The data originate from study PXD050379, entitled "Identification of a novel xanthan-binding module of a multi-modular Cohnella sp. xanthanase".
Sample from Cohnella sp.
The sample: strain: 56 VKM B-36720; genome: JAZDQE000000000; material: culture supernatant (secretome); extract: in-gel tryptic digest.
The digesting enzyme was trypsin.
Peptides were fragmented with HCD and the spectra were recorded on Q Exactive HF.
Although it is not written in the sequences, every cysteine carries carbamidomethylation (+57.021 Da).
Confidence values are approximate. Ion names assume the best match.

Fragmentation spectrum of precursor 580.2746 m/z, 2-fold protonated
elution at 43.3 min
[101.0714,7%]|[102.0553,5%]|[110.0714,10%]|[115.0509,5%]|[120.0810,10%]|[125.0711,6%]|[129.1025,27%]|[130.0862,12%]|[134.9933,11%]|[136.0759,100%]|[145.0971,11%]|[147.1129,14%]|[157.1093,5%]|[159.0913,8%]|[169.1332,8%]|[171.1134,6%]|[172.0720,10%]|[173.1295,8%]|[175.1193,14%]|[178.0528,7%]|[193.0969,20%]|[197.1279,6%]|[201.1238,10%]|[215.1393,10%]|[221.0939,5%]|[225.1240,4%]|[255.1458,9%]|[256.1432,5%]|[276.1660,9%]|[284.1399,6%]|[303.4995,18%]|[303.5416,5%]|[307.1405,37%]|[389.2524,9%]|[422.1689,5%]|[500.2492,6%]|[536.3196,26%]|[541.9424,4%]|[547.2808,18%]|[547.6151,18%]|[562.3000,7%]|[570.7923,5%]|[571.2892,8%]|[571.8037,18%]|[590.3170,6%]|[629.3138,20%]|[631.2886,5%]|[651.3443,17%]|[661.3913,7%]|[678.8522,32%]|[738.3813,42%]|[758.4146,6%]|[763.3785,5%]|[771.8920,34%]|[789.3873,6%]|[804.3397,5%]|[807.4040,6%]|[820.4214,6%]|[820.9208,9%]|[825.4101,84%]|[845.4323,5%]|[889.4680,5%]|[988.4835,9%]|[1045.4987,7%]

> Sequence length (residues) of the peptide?
Its length is 11 residues.

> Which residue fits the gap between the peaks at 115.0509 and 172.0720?
A difference of 57.0211 is observed; it matches glycine (G), residue mass 57.0215.

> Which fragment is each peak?
175.12	y1 +R
276.17	y2 +T
389.25	y3 +L
536.32	y4 +F
651.34	y5 +D
738.38	y6 +S
825.41	y7 +S
988.48	y8 +Y
1045.50	y9 +G
115.05	b2 +GG
172.07	b3 +G
422.17	b5 +YS
157.11	y1-H2O
807.40	y7-H2O
193.10	GY-CO internal
197.13	LT-H2O internal
215.14	LT internal
221.09	GY internal
120.08	F immonium
136.08	Y immonium

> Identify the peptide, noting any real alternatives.
1) GGGYSSDFLTR, probability 99%

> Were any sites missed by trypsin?
The peptide contains none.

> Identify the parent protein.
L-fucose isomerase (fucI, A0A3D9KRQ7, Cohnella phaseoli), residues 448 to 458.